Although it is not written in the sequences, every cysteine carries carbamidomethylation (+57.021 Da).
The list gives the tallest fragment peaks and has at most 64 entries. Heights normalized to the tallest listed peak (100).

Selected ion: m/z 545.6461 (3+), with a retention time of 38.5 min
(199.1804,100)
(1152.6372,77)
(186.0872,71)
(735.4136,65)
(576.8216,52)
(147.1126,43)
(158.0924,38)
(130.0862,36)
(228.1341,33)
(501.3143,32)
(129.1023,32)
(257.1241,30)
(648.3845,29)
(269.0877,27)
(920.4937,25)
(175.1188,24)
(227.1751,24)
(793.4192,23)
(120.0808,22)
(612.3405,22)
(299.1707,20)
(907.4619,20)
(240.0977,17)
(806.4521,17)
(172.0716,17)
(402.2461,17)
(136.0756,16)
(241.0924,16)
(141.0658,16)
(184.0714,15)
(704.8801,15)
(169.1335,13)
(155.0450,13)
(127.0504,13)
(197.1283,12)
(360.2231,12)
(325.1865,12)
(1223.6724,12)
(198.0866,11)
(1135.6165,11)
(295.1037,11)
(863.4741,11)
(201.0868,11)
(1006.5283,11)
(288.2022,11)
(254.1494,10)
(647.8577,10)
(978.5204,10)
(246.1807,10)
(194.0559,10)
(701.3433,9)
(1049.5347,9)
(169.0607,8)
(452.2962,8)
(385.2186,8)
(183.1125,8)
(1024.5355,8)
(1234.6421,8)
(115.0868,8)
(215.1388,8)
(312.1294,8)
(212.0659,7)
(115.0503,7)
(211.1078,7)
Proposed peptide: ILNAAPVVRPEDNVK (firm, 99%)
Modifications: none
Formula: C72H123N21O22
Error: +0.8 ppm
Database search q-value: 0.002
Taxon: Synechococcus elongatus
Order not fixed by the main ion series: P6-R9, P10-D12
Marked peaks: 147.1126: y1, 246.1807: y2, 360.2231: y3, 701.3433: y6, 1152.6372: y10, 576.8216: y10++, 1223.6724: y11, 612.3405: y11++, 647.8577: y12++, 704.8801: y13++, 227.1751: b2, 129.1023: y1-H2O, 130.0862: y1-NH3, 1135.6165: y10-NH3, 199.1804: a2, 257.1241: internal NAA, 299.1707: internal LNA, 452.2962: internal PVVR

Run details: Material from Synechococcus elongatus PCC 7942 = FACHB-805 was analysed. Protease for the digest: trypsin. Spectrometer: Q Exactive.